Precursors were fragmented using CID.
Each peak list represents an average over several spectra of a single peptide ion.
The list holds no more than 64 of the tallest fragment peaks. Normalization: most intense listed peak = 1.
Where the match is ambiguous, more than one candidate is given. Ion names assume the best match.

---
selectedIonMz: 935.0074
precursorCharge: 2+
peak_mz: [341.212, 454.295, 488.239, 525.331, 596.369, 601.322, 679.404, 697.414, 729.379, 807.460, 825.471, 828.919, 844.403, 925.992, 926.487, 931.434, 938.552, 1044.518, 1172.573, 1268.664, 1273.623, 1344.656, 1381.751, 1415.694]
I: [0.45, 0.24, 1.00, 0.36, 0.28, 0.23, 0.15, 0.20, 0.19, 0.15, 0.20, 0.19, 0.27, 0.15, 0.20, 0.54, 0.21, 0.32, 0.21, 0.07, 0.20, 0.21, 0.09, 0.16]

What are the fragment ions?
341.21 [b3], 454.30 [b4], 488.24 [y4], 525.33 [b5], 596.37 [b6], 601.32 [y5], 679.40 [b7-H2O], 697.41 [b7], 729.38 [y6], 807.46 [b8-H2O], 825.47 [b8], 828.92 [y15^2], 844.40 [y7], 925.99 [prec-H2O^2], 926.49 [prec-NH3^2], 931.43 [y8], 938.55 [b9], 1044.52 [y9], 1172.57 [y10], 1268.66 [b12], 1273.62 [y11], 1344.66 [y12], 1381.75 [b13], 1415.69 [y13]

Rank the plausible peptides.
LVQIAATQLSDQLPESR (confidence 0.99)

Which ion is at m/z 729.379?
That peak, m/z 729.379, is y6: the last 6 residues (QLPESR), charge 1+.

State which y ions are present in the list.
y4, y5, y6, y7, y8, y9, y10, y11, y12, y13 and y15.